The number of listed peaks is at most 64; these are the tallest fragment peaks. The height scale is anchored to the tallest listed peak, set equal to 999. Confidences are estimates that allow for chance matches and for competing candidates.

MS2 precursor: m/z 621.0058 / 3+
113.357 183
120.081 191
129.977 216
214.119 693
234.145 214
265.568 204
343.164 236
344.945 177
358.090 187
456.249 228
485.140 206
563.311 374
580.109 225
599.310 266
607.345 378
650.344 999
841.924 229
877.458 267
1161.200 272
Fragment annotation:
214.119	b2
234.145	y2
343.164	b3
456.249	b4
563.311	y5
650.344	y6
877.458	y8
Leading candidate: VNELTTINVNLSSAK(+43.01)SK
Posterior probability: 40%
Neutral mass: 1859.996 Da

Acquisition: The specimen is from Periplaneta americana. Sample conditions: material: brain tissue; treatment: commercial pesticide (Laxman Rekha). Protease: trypsin. Acquisition details: instrument Q Exactive, fragmentation HCD.